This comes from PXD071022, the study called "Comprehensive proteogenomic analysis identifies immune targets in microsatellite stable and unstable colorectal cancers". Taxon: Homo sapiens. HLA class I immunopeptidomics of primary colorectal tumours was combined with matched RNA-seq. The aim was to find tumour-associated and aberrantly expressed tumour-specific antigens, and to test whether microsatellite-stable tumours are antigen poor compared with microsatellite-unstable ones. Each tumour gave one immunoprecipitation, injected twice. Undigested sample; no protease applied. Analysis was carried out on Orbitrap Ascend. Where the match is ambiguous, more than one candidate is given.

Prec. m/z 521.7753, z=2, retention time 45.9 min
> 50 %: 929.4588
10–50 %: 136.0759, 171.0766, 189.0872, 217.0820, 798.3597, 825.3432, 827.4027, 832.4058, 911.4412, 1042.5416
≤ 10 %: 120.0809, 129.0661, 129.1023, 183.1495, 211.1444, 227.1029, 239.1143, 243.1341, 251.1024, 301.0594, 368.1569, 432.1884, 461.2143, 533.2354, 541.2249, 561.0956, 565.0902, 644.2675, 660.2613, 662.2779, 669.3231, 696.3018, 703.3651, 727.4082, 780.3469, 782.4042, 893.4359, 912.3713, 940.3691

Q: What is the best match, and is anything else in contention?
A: LPENAEKEL (0.90) or LPENSQELL (0.05)
Another sequence also explains some of the peaks.

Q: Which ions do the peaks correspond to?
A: a_2 = 183.1495 | b_2 = 211.1444 | y_2-H2O = 243.1341 | internal-PENAE = 541.2249 | internal-PENAEK = 669.3231 | y_6 = 703.3651 | b_7 = 782.4042 | y_7 = 832.4058 | b_8-H2O = 893.4359 | b_8 = 911.4412 | y_8 = 929.4588 | parent = 1042.5416
Probably co-isolated: TDYETHEF, 2+, precursor 521.21. Ions: b_2 = 217.0820 | y_3 = 432.1884 | y_4 = 533.2354 | y_5 = 662.2779 | y_6 = 825.3432 | y_7 = 940.3691